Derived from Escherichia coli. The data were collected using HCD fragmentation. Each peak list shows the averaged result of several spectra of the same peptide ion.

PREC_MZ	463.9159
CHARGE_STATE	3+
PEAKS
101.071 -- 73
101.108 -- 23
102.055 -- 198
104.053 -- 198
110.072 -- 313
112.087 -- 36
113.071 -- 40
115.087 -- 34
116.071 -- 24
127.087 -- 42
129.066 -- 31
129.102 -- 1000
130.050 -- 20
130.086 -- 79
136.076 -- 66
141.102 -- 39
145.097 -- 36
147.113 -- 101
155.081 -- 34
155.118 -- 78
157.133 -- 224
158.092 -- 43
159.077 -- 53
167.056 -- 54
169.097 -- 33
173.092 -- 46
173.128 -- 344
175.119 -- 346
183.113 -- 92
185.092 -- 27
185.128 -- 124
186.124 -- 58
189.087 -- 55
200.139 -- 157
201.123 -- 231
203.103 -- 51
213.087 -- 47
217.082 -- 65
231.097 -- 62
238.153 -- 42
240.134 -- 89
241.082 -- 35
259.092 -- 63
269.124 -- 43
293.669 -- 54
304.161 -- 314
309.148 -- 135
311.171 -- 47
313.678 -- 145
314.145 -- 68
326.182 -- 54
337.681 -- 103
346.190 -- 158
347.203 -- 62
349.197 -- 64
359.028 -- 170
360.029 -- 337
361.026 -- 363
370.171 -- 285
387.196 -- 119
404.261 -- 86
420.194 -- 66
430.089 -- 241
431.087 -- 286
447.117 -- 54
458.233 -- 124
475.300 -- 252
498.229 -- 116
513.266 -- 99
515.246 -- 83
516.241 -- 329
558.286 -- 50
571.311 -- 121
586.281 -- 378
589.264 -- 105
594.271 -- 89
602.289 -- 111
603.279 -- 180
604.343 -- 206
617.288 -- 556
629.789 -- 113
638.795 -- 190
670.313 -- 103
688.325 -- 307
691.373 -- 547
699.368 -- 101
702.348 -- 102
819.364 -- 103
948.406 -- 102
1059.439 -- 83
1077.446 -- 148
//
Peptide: KQEEAISEATRK [99%]
Modified residues: none; Intensity explained: 30%; Bond coverage: 7 of 11; From protein: Murein hydrolase activator EnvC (envC, P37690); Position in protein: 70-81; Species: Escherichia coli
Assignments: 129.102 [y1-18], 691.373 [y6], 586.281 [b5], 475.300 [y4], 604.343 [y5], 102.055 [immonium E], 346.190 [y6^2], 458.233 [internal EATR], 337.681 [y6-17^2], 147.113 [y1], 699.368 [b6], 240.134 [b2-17], 404.261 [y3], 515.246 [b4], 130.086 [y1-17], 101.071 [immonium Q], 293.669 [y5-18^2], 558.286 [y10-18^2], 238.153 [y4^2], 112.087 [immonium R-17], 185.092 [b3-17^2], 101.108 [a1]